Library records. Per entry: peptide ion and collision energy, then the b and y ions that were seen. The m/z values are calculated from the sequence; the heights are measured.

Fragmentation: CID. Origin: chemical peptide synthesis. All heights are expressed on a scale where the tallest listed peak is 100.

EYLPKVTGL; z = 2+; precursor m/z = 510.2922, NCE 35
* 189.123   4.48 = y(2)
* 259.171   0.03 = y(5)^2
* 290.171   5.89 = y(3)
* 293.113   6.14 = b(2)
* 307.697   17.90 = y(6)^2
* 316.176   0.02 = b(5)^2
* 364.239   8.12 = y(7)^2
* 365.710   0.08 = b(6)^2
* 389.239   9.72 = y(4)
* 406.197   5.91 = b(3)
* 416.234   0.04 = b(7)^2
* 444.745   0.55 = b(8)^2
* 503.250   0.08 = b(4)
* 517.334   7.07 = y(5)
* 614.387   100.00 = y(6)
* 631.345   0.06 = b(5)
* 727.471   7.07 = y(7)
* 730.413   0.79 = b(6)
* 831.461   0.84 = b(7)
* 888.483   0.44 = b(8)
* 890.535   0.09 = y(8)

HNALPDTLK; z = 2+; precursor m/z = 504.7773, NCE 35
* 147.113   5.05 = y(1)
* 252.109   54.69 = b(2)
* 260.197   4.91 = y(2)
* 267.145   0.26 = b(5)^2
* 287.166   0.74 = y(5)^2
* 323.146   12.30 = b(3)
* 343.708   2.09 = y(6)^2
* 361.245   54.98 = y(3)
* 375.182   3.39 = b(7)^2
* 379.226   0.63 = y(7)^2
* 431.725   2.23 = b(8)^2
* 436.230   39.84 = b(4)
* 436.248   39.84 = y(8)^2
* 476.271   25.61 = y(4)
* 533.283   1.04 = b(5)
* 573.324   47.95 = y(5)
* 648.310   47.51 = b(6)
* 686.408   29.52 = y(6)
* 749.358   14.21 = b(7)
* 757.445   100.00 = y(7)
* 862.442   22.13 = b(8)
* 871.488   91.21 = y(8)

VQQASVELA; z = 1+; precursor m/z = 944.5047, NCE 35
* 332.182   0.07 = y(3)
* 356.193   2.43 = b(3)
* 427.230   3.95 = b(4)
* 431.250   0.13 = y(4)
* 514.262   4.42 = b(5)
* 518.282   0.61 = y(5)
* 589.319   2.15 = y(6)
* 613.330   25.61 = b(6)
* 717.378   9.10 = y(7)
* 742.373   31.88 = b(7)
* 845.436   0.29 = y(8)
* 855.457   100.00 = b(8)

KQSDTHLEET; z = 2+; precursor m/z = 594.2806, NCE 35
* 249.108   1.98 = y(2)
* 257.161   0.77 = b(2)
* 344.193   0.67 = b(3)
* 349.167   2.91 = b(6)^2
* 365.174   0.05 = y(6)^2
* 378.151   2.45 = y(3)
* 405.709   3.85 = b(7)^2
* 459.220   9.66 = b(4)
* 466.204   0.27 = y(8)^2
* 470.230   27.44 = b(8)^2
* 491.235   3.29 = y(4)
* 530.233   2.42 = y(9)^2
* 534.751   100.00 = b(9)^2
* 560.267   2.65 = b(5)
* 628.294   3.38 = y(5)
* 697.326   10.99 = b(6)
* 729.341   9.68 = y(6)
* 810.410   18.40 = b(7)
* 844.368   1.38 = y(7)
* 931.400   6.52 = y(8)
* 939.453   14.36 = b(8)
* 1059.459   7.86 = y(9)
* 1068.496   0.76 = b(9)

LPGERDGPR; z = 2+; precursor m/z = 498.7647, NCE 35
* 175.119   6.52 = y(1)
* 211.144   0.60 = b(2)
* 268.166   0.28 = b(3)
* 272.172   2.42 = y(2)
* 277.158   0.25 = b(5)^2
* 300.664   5.62 = y(5)^2
* 329.193   92.58 = y(3)
* 365.186   1.09 = y(6)^2
* 393.696   16.56 = y(7)^2
* 397.208   2.29 = b(4)
* 411.709   0.56 = b(8)^2
* 442.223   10.01 = y(8)^2
* 444.220   2.56 = y(4)
* 553.309   2.13 = b(5)
* 600.321   2.73 = y(5)
* 668.336   100.00 = b(6)
* 725.358   1.24 = b(7)
* 729.364   0.31 = y(6)
* 786.385   0.99 = y(7)
* 822.410   2.28 = b(8)
* 883.438   0.14 = y(8)

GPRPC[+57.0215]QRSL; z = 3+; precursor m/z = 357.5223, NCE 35
* 132.102   8.53 = y(1)
* 155.081   8.73 = b(2)
* 156.095   7.37 = b(3)^2
* 188.121   0.14 = y(3)^2
* 204.621   1.76 = b(4)^2
* 219.134   7.19 = y(2)
* 252.150   2.38 = y(4)^2
* 284.637   43.12 = b(5)^2
* 311.183   25.93 = b(3)
* 332.166   0.98 = y(5)^2
* 348.666   21.70 = b(6)^2
* 375.235   30.86 = y(3)
* 380.692   38.18 = y(6)^2
* 408.235   0.91 = b(4)
* 426.716   28.69 = b(7)^2
* 458.743   100.00 = y(7)^2
* 470.233   70.12 = b(8)^2
* 503.294   42.77 = y(4)
* 507.269   12.70 = y(8)^2
* 568.266   4.12 = b(5)
* 663.324   3.62 = y(5)
* 696.325   0.11 = b(6)
* 760.377   3.88 = y(6)

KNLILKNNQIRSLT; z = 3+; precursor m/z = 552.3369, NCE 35
* 178.618   0.17 = b(3)^2
* 235.160   1.51 = b(4)^2
* 238.645   0.57 = y(4)^2
* 243.145   7.31 = b(2)
* 295.187   5.34 = y(5)^2
* 320.182   0.70 = y(3)
* 355.750   2.37 = b(6)^2
* 359.216   5.04 = y(6)^2
* 412.771   1.03 = b(7)^2
* 469.313   29.20 = b(4)
* 469.793   29.20 = b(8)^2
* 473.259   1.04 = y(8)^2
* 533.822   1.22 = b(9)^2
* 537.307   0.76 = y(9)^2
* 590.364   22.71 = b(10)^2
* 593.849   49.39 = y(10)^2
* 650.391   68.75 = y(11)^2
* 668.415   11.11 = b(11)^2
* 706.933   100.00 = y(12)^2
* 710.492   32.20 = b(6)
* 711.931   32.25 = b(12)^2
* 717.425   44.58 = y(6)
* 768.473   52.00 = b(13)^2
* 824.535   8.72 = b(7)
* 831.468   53.42 = y(7)
* 938.578   8.47 = b(8)
* 945.511   80.57 = y(8)
* 1066.637   0.90 = b(9)
* 1073.606   21.89 = y(9)
* 1179.721   0.67 = b(10)
* 1186.690   19.37 = y(10)
* 1299.774   3.12 = y(11)
* 1335.822   0.01 = b(11)
* 1412.858   0.02 = y(12)
* 1422.854   0.01 = b(12)

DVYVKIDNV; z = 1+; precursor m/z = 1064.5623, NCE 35
* 347.156   0.21 = y(3)
* 378.166   37.26 = b(3)
* 460.240   1.84 = y(4)
* 477.234   33.01 = b(4)
* 588.335   49.73 = y(5)
* 605.329   14.75 = b(5)
* 687.404   27.44 = y(6)
* 718.413   100.00 = b(6)
* 833.440   96.68 = b(7)
* 850.467   30.08 = y(7)
* 947.483   43.38 = b(8)
* 949.535   19.60 = y(8)

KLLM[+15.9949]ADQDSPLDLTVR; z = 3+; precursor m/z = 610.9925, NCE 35
* 175.119   1.85 = y(1)
* 188.121   0.06 = y(3)^2
* 242.186   0.70 = b(2)
* 274.187   6.11 = y(2)
* 287.175   0.16 = b(5)^2
* 302.177   0.32 = y(5)^2
* 344.689   1.05 = b(6)^2
* 355.270   3.50 = b(3)
* 358.719   0.55 = y(6)^2
* 375.235   17.58 = y(3)
* 407.245   100.00 = y(7)^2
* 408.718   11.02 = b(7)^2
* 450.761   19.57 = y(8)^2
* 466.231   8.13 = b(8)^2
* 488.319   21.09 = y(4)
* 502.306   7.22 = b(4)
* 508.275   3.12 = y(9)^2
* 509.747   63.23 = b(9)^2
* 558.274   14.26 = b(10)^2
* 572.304   2.19 = y(10)^2
* 573.343   4.36 = b(5)
* 603.346   39.36 = y(5)
* 629.817   1.47 = y(11)^2
* 665.336   5.62 = y(12)^2
* 672.329   22.25 = b(12)^2
* 688.370   6.74 = b(6)
* 716.430   15.14 = y(6)
* 728.871   16.30 = b(13)^2
* 738.854   2.92 = y(13)^2
* 779.395   10.30 = b(14)^2
* 795.396   4.93 = y(14)^2
* 813.483   61.72 = y(7)
* 816.428   6.26 = b(7)
* 828.929   3.59 = b(15)^2
* 851.938   8.36 = y(15)^2
* 900.515   6.23 = y(8)
* 931.455   9.25 = b(8)
* 1015.542   4.08 = y(9)
* 1018.487   36.45 = b(9)
* 1115.540   0.31 = b(10)
* 1143.600   0.17 = y(10)
* 1228.624   0.22 = b(11)
* 1258.627   0.04 = y(11)
* 1329.664   0.28 = y(12)
* 1343.651   0.12 = b(12)

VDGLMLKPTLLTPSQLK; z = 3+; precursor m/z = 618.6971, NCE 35
* 215.103   5.48 = b(2)
* 238.147   0.23 = y(4)^2
* 260.197   1.48 = y(2)
* 272.124   5.06 = b(3)
* 286.674   11.58 = y(5)^2
* 337.198   12.99 = y(6)^2
* 379.217   0.12 = b(7)^2
* 385.208   13.35 = b(4)
* 388.255   0.90 = y(3)
* 393.740   4.59 = y(7)^2
* 450.282   0.81 = y(8)^2
* 475.287   4.09 = y(4)
* 478.268   1.26 = b(9)^2
* 500.806   1.27 = y(9)^2
* 516.249   8.20 = b(5)
* 534.810   6.48 = b(10)^2
* 549.332   7.78 = y(10)^2
* 572.340   100.00 = y(5)
* 591.352   27.27 = b(11)^2
* 613.379   0.33 = y(11)^2
* 629.333   23.13 = b(6)
* 641.876   32.91 = b(12)^2
* 669.921   27.25 = y(12)^2
* 673.388   55.37 = y(6)
* 690.402   2.78 = b(13)^2
* 733.918   1.52 = b(14)^2
* 735.442   51.27 = y(13)^2
* 757.428   6.88 = b(7)
* 786.472   12.95 = y(7)
* 791.984   3.16 = y(14)^2
* 820.494   35.64 = y(15)^2
* 854.480   6.67 = b(8)
* 854.489   6.67 = b(16)^2
* 899.556   2.09 = y(8)
* 955.528   2.82 = b(9)
* 1000.604   0.96 = y(9)
* 1068.612   13.60 = b(10)
* 1097.656   2.05 = y(10)
* 1181.696   3.35 = b(11)
* 1225.751   0.10 = y(11)
* 1282.744   2.10 = b(12)
* 1466.829   0.09 = b(14)

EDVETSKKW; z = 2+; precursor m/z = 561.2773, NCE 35
* 205.097   16.06 = y(1)
* 245.077   10.14 = b(2)
* 325.187   2.01 = y(5)^2
* 333.192   13.65 = y(2)
* 344.145   7.09 = b(3)
* 389.708   5.62 = y(6)^2
* 395.185   0.13 = b(7)^2
* 439.243   100.00 = y(7)^2
* 459.232   6.05 = b(8)^2
* 461.287   5.43 = y(3)
* 473.188   3.77 = b(4)
* 496.756   18.68 = y(8)^2
* 548.319   10.53 = y(4)
* 574.235   5.71 = b(5)
* 649.367   38.01 = y(5)
* 661.268   2.17 = b(6)
* 778.409   25.51 = y(6)
* 789.362   3.31 = b(7)
* 877.478   8.63 = y(7)
* 917.457   31.18 = b(8)
* 992.505   0.57 = y(8)

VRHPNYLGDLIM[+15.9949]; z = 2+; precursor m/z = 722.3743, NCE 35
* 256.177   5.69 = b(2)
* 279.137   10.63 = y(2)
* 384.201   0.84 = b(6)^2
* 392.221   5.29 = y(3)
* 393.236   10.60 = b(3)
* 440.743   2.82 = b(7)^2
* 469.254   1.04 = b(8)^2
* 490.288   1.45 = b(4)
* 507.248   2.40 = y(4)
* 526.767   41.48 = b(9)^2
* 564.270   6.17 = y(5)
* 583.309   100.00 = b(10)^2
* 604.331   7.58 = b(5)
* 639.851   70.65 = b(11)^2
* 672.840   4.89 = y(11)^2
* 677.354   12.44 = y(6)
* 767.395   12.01 = b(6)
* 840.417   4.25 = y(7)
* 880.479   26.46 = b(7)
* 937.500   4.97 = b(8)
* 954.460   2.21 = y(8)
* 1051.513   14.84 = y(9)
* 1052.527   26.66 = b(9)
* 1165.611   19.85 = b(10)
* 1188.572   9.84 = y(10)
* 1278.695   17.58 = b(11)
* 1344.673   0.12 = y(11)

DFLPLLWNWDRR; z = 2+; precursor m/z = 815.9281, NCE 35
* 263.103   1.25 = b(2)
* 331.220   8.33 = y(2)
* 376.187   0.61 = b(3)
* 446.247   0.28 = y(3)
* 466.728   0.54 = y(6)^2
* 473.239   1.23 = b(4)
* 523.270   1.15 = y(7)^2
* 586.324   1.53 = b(5)
* 628.338   11.11 = y(9)^2
* 632.326   0.43 = y(4)
* 699.408   2.71 = b(6)
* 746.369   1.21 = y(5)
* 758.415   100.00 = y(11)^2
* 885.487   1.93 = b(7)
* 932.449   0.82 = y(6)
* 999.530   0.86 = b(8)
* 1045.533   0.55 = y(7)
* 1158.617   0.42 = y(8)
* 1185.609   1.71 = b(9)
* 1255.669   1.33 = y(9)
* 1300.636   1.44 = b(10)
* 1368.754   0.10 = y(10)
* 1456.737   2.20 = b(11)

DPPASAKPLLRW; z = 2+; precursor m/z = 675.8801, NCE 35
* 213.087   0.03 = b(2)
* 310.140   0.06 = b(3)
* 361.198   0.13 = y(2)
* 381.177   0.17 = b(4)
* 382.701   0.01 = b(8)^2
* 439.243   0.01 = b(9)^2
* 442.279   0.01 = y(7)^2
* 468.209   0.14 = b(5)
* 474.282   0.06 = y(3)
* 485.795   0.04 = y(8)^2
* 495.785   0.01 = b(10)^2
* 521.314   0.47 = y(9)^2
* 539.246   0.50 = b(6)
* 569.840   2.21 = y(10)^2
* 573.835   0.48 = b(11)^2
* 587.366   0.05 = y(4)
* 618.367   100.00 = y(11)^2
* 667.341   2.22 = b(7)
* 684.419   1.52 = y(5)
* 764.394   0.01 = b(8)
* 812.514   0.54 = y(6)
* 877.478   0.01 = b(9)
* 883.551   0.28 = y(7)
* 970.583   0.39 = y(8)
* 990.562   0.13 = b(10)
* 1041.620   0.37 = y(9)
* 1138.673   0.38 = y(10)
* 1146.663   0.02 = b(11)